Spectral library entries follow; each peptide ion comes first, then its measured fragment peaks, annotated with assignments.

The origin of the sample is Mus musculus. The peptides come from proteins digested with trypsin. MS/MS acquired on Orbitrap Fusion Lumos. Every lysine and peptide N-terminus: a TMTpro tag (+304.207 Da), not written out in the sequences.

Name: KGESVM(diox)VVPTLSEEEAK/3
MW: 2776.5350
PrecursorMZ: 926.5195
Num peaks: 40
188.851 84
203.042 90
224.562 104
230.170 251
232.177 91
259.802 88
305.213 271 whole tag
317.895 101
388.288 191
451.319 545 y1
462.293 176 b3++
481.186 107
505.808 131 b4++
522.356 385 y2
555.344 268 b5++
651.394 184 y3
679.372 333
737.512 124 b1
780.440 246 y4
803.192 108
820.976 264
823.712 109
829.463 122
907.143 125
909.483 167 y5
954.783 102
996.518 297 y6
1109.597 184 y7
1213.601 114
1272.708 987 b6
1307.698 817 y9
1315.728 151
1343.782 314 a7
1371.764 166
1371.777 991 b7
1427.614 125
1470.843 999 b8
1667.422 130
1786.998 114
1853.038 910
Probability: 90%

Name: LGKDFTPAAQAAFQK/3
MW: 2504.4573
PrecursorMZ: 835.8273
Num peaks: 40
110.071 295
120.081 181 F immonium
136.076 167
175.119 306
178.309 121
183.149 147
230.170 701
305.214 708 whole tag
317.178 125
319.193 137
323.226 154
388.288 262
390.304 205 a1
404.283 297
418.299 377 b1
451.320 999 y1
484.264 129
489.337 205
508.340 128
548.373 178
562.353 138 y2-NH3
579.379 368 y2
585.362 135 b5++
720.434 290
726.448 330 y3
760.263 136
797.484 249 y4
818.513 135
868.524 287 y5
977.543 125
1022.650 434 b4
1167.661 142
1222.678 139
1235.701 175 y9
1270.765 355 b6
1516.820 153
1606.928 157
1637.950 228 b10
1670.939 538
2349.337 126
Probability: 99%

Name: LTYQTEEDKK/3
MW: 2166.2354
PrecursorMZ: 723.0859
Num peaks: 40
230.169 424
232.176 82
233.179 167
288.201 96
305.213 252 whole tag
388.286 84
390.303 101 a1
418.297 442 b1
451.317 276 y1
519.344 204 b2
548.372 74
564.347 91 y4++
651.870 68
679.391 117 y6++
682.407 94 b3
714.406 74
717.414 120 parent-NH3+++
810.463 144 b4
824.952 119 y8++
883.618 420 y2
891.462 73
1003.554 460
1040.551 111 b6
1127.688 72 y4
1170.589 79
1256.726 75 y5
1284.624 249 b8
1357.769 98 y6
1444.847 392
1749.945 234 y9
1828.940 71
1844.961 186
1852.987 194
1854.989 248
1856.992 280
1863.025 91
1935.054 93
1938.069 142
1993.093 129
2007.099 999
Probability: 99%

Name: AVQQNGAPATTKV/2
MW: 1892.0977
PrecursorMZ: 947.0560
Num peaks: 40
121.028 106
138.055 236
144.065 256
155.081 128
175.119 164
186.076 215
204.086 247
230.170 360
290.087 160
305.214 356 whole tag
348.258 136 a1
376.252 763 b1
388.288 145
434.258 140
451.320 111
475.320 494 b2
521.289 207
550.389 190 y2
603.379 493 b3
612.306 231
620.357 235
651.436 159 y3
675.401 126
691.398 272
731.438 273 b4
752.485 228 y4
845.482 256 b5
902.502 232 b6
920.573 999 y6
956.518 102 b7-NH3
973.539 585 b7
1048.633 169 y8
1141.635 117 b9
1162.676 158 y9
1668.682 164
1719.968 107
1732.973 120
1736.979 250
1828.818 363
1876.080 122
Probability: 99%

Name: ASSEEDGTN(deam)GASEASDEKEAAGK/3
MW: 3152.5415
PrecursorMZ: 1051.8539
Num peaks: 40
149.218 179
149.228 108
203.426 115
230.169 421
295.358 121
305.214 139 whole tag
348.255 149 a1
376.250 302 b1
385.398 108
388.284 106
407.637 115
448.213 109
451.319 160 y1
463.282 132 b2
497.774 103
508.340 349 y2
555.786 104
579.375 294 y3
650.415 387 y4
670.903 324 y7++
771.937 136 y9++
808.398 206 b5
923.425 884 b6
951.011 113 y13++
1037.034 213 y15++
1081.494 282 b8
1196.517 901 b9
1324.585 128 b11
1390.153 168
1455.838 124 y8
1463.198 171
1491.211 165
1801.887 174
1802.930 126
1803.893 158
1958.025 999 y14
2231.115 230 y17
2646.214 142 b21
2993.414 248
3135.527 245
Probability: 99%

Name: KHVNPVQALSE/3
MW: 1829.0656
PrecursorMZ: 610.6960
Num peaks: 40
110.071 41 H immonium
148.059 81 y1
169.132 41
175.118 30
200.102 26 int(QA)
217.081 29 y2-H2O
230.169 32
232.139 40
235.091 188 y2
305.213 34 whole tag
325.185 65 int(PVQ)
451.318 74
477.244 59
543.843 57
601.842 28
618.371 24
692.437 24
737.515 24 b1
745.416 130
819.527 23
830.497 23
874.571 109 b2
973.640 118 b3
1063.533 25
1087.682 999 b4
1156.740 26 a5
1173.616 26
1184.735 361 b5
1220.671 152
1255.807 276 a6
1283.802 449 b6
1300.827 49
1411.860 505 b7
1482.898 301 b8
1492.843 37
1494.828 24
1496.841 27
1498.857 27
1653.972 68
1669.952 38
Probability: 99%